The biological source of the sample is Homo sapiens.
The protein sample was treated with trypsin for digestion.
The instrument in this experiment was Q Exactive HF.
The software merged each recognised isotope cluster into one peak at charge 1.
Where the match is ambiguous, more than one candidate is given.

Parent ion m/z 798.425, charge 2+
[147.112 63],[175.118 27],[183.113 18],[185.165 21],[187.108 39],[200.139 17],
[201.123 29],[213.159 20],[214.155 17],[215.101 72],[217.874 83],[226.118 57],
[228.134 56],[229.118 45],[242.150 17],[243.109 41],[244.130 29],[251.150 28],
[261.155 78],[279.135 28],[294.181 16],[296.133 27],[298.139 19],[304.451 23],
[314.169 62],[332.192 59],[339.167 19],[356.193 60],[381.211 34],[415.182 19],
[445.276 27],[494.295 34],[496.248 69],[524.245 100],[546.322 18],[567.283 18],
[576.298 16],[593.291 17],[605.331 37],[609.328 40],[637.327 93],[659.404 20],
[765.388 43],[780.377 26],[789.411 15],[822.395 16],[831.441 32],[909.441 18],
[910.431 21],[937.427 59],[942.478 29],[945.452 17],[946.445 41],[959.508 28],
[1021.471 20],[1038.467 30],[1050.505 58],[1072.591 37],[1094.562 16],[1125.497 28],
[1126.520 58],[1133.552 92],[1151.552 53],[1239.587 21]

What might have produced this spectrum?
LDSAHLQGDLTLANK
Certainty: 99%

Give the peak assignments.
| m/z | ion |
|---|---|
| 524.25 | b5 |
| 637.33 | b6 |
| 1133.55 | b11-H2O |
| 261.16 | y2 |
| 496.25 | a5 |
| 147.11 | y1 |
| 332.19 | y3 |
| 937.43 | b9 |
| 1050.51 | b10 |
| 1151.55 | b11 |
| 229.12 | b2 |
| 765.39 | b7 |
| 609.33 | a6 |
| 605.33 | y11^2 |
| 1072.59 | y10 |
| 831.44 | y8 |
| 201.12 | a2 |
| 942.48 | y9-NH3 |
| 244.13 | y2-NH3 |
| 251.15 | internal HL |
| 959.51 | y9 |
| 445.28 | y4 |
| 296.13 | internal SAH |
| 659.40 | y6 |
| 298.14 | b3-H2O |
| 909.44 | a9 |
| 567.28 | b11-H2O^2 |
| 546.32 | y5 |
| 214.16 | internal LQ-CO |
| 242.15 | internal LQ |
| 822.40 | b8 |
| 789.41 | p-H2O^2 |

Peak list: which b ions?
b2, b5, b6, b7, b8, b9, b10 and b11.

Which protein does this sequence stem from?
Protein AHNAK2 (AHNAK2, Q8IVF2), residues 2130 to 2144.

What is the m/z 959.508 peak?
Peak at m/z 959.508, assigned y9: the last 9 residues (QGDLTLANK), charge 1+.